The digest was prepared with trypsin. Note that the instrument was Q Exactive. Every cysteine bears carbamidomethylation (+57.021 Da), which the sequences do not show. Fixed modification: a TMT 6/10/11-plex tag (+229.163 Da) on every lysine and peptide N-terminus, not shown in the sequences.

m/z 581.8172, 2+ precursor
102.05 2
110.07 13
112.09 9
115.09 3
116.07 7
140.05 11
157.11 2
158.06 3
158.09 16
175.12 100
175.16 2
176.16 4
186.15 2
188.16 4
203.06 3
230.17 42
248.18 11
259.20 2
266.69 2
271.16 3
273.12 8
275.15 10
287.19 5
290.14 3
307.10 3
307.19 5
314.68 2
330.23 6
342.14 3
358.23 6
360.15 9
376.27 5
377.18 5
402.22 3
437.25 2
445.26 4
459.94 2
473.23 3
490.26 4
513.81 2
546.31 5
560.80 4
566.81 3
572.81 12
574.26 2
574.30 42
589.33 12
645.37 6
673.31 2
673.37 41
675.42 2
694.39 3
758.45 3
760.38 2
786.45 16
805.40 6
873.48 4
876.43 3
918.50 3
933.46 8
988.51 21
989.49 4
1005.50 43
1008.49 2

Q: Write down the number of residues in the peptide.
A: Peptide length = 9 residues.

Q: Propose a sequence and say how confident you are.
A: GASEVLSDR
Posterior probability: 99%

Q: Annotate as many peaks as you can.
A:
175.12,y1
574.30,b4
230.17,tag ion
673.37,b5
988.51,b8
158.09,y1-NH3
786.45,b6
572.81,p-H2O(2+)
589.33,y5
112.09,imm(R-NH3)
360.15,y3-NH3
273.12,y2-NH3
805.40,y7
330.23,a2
645.37,a5
358.23,b2
546.31,a4
377.18,y3
287.19,b1
445.26,b3
873.48,b7
490.26,y4
473.23,y4-NH3
876.43,y8
758.45,a6
290.14,y2
203.06,int(SD)
102.05,imm(E)
157.11,y1-H2O
259.20,a1

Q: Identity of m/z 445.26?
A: At m/z 445.26: b3, corresponding to the first 3 residues (GAS), charge 1+.

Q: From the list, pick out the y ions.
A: y1, y2, y3, y4, y5, y7 and y8.

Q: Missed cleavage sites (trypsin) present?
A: No.

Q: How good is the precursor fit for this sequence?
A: With a calculated m/z of 581.8169, the error comes to +0.5 ppm.